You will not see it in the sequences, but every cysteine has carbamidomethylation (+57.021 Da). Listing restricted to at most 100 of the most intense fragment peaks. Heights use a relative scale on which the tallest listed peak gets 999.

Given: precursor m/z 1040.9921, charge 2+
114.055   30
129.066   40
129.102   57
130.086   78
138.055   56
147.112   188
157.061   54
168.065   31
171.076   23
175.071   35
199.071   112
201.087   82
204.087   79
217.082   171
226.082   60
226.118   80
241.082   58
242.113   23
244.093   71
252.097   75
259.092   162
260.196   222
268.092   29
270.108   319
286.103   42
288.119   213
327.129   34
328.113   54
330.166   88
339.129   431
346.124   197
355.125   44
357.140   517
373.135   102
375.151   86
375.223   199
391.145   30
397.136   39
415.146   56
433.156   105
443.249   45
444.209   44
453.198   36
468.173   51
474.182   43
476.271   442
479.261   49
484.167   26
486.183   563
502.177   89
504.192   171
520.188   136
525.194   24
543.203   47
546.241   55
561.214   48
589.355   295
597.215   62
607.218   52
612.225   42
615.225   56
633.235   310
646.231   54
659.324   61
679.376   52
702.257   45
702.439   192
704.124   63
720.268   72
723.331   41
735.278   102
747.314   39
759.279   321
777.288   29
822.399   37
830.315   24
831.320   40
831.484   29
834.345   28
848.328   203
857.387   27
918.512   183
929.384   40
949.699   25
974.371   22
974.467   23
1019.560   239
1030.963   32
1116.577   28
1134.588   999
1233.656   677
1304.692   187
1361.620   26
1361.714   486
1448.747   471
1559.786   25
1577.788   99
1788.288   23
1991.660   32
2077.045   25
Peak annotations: 114.055 b1 | 129.066 GA internal | 129.102 y1-H2O | 130.086 y1-NH3 | 147.112 y1 | 157.061 SS-H2O internal | 175.071 SS internal | 199.071 SE-H2O internal | 201.087 b2 | 217.082 SE internal | 241.082 EE-H2O internal | 259.092 EE internal | 260.196 y2 | 270.108 b3-H2O | 288.119 b3 | 328.113 SEE-H2O internal | 330.166 SEL internal | 346.124 SEE internal | 357.140 b4-H2O | 375.151 b4 | 375.223 y3 | 391.145 SSSE internal | 433.156 SSEE internal | 443.249 SELL internal | 476.271 y4 | 486.183 b5-H2O | 504.192 b5 | 589.355 y5 | 615.225 b6-H2O | 633.235 b6 | 702.257 b7-H2O | 702.439 y6 | 720.268 b7 | 759.279 b8-H2O | 777.288 b8 | 830.315 b9-H2O | 831.484 y7 | 848.328 b9 | 918.512 y8 | 929.384 b10-H2O | 1019.560 y9 | 1116.577 y10-H2O | 1134.588 y10 | 1233.656 y11 | 1304.692 y12 | 1361.714 y13 | 1448.747 y14 | 1559.786 y15-H2O | 1577.788 y15
First choice: (ac)-ASSSEESGAVDTSELLTDLK, probability 0.85
Chemical formula: C85H141N21O39
Calculated mass: 2079.9696 Da
Matched intensity: 77%
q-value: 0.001
Precursor neutral mass: 2079.970 Da
Stretches of unproven order: none

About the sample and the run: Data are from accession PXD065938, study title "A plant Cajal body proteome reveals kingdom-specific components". The material is from Nicotiana benthamiana. The sample: material: leaf; extract: streptavidin-enriched biotinylated proteins; treatment: biotin labelling; method: Q Exactive HF, top7; pooled peak list. The digestion used trypsin. Multiply charged fragments may be listed at their singly charged m/z, since the data were charge-deconvoluted.